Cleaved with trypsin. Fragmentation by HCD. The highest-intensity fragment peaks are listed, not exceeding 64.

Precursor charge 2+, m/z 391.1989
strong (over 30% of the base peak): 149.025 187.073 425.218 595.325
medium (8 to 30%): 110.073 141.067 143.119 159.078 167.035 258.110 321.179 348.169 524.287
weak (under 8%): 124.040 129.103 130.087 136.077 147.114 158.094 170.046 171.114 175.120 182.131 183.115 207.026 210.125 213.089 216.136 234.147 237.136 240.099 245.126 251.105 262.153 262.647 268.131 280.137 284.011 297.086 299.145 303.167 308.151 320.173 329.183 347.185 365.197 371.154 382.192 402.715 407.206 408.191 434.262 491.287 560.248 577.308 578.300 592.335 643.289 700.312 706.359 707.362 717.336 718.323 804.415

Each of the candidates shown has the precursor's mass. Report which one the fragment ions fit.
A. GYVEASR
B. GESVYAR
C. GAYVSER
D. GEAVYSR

Selected: D, GEAVYSR. Compare the matched b and y ions: 2 for A, 3 for B, 1 for C and 8 for D.

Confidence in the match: high, 99%
Marked peaks:
175.120 y(1)
262.153 y(2)
425.218 y(3)
524.287 y(4)
262.647 y(4)^2
595.325 y(5)
187.073 b(2)
258.110 b(3)
158.094 y(1)-17
245.126 y(2)-17
407.206 y(3)-18
408.191 y(3)-17
578.300 y(5)-17
706.359 y(6)-18
240.099 b(3)-18
159.078 a(2)
382.192 precursor-18^2
143.119 int(AV-28)
171.114 int(AV)
251.105 int(YS)
136.077 imm. Y
Probable co-eluting peptide: QVHPDTGISSK (3+, m/z 390.21): y(1) 147.114, y(2) 234.147, y(3) 321.179, b(3) 365.197, y(4) 434.262, y(5) 491.287, y(6) 592.335, y(7) 707.362, y(8) 804.415